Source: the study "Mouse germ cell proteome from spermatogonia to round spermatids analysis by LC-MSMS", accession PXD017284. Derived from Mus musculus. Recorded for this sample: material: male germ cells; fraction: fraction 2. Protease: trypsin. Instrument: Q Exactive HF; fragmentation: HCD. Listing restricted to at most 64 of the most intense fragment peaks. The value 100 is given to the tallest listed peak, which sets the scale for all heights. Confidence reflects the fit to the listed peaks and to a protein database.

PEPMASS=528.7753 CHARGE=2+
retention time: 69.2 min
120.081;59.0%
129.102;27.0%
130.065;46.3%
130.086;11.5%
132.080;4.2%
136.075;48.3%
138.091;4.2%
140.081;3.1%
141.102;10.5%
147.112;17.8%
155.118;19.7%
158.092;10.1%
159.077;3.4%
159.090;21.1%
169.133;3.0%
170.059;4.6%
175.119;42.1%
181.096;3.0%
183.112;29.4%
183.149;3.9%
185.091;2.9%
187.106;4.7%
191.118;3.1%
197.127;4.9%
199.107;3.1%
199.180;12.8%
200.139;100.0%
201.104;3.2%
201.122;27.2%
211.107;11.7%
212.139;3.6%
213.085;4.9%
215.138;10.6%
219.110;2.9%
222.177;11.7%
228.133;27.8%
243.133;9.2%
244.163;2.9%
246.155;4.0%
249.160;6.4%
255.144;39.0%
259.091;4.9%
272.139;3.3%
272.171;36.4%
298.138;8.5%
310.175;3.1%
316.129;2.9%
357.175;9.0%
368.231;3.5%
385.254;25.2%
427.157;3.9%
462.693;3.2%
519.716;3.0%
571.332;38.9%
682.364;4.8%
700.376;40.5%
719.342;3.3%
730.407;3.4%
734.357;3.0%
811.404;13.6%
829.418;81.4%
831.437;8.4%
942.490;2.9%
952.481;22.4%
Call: NLEEWLPR (prob. 99%)
Mods: none; Molecular formula: C48H73N13O14; Theoretical neutral mass: 1055.5400 Da; Share of listed intensity explained: 53%; Bond coverage: 6 of 7; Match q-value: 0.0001; Residues whose order the peaks leave open: N1-L2
Annotated peaks:
158.092 y1-NH3
159.090 imm W
175.119 y1
200.139 a2
211.107 b2-NH3
215.138 internal LE-CO
228.133 b2
243.133 internal LE
255.144 y2-NH3
259.091 internal EE
272.171 y2
316.129 internal EW
357.175 b3
368.231 y3-NH3
385.254 y3
571.332 y4
682.364 y5-H2O
700.376 y5
811.404 y6-H2O
829.418 y6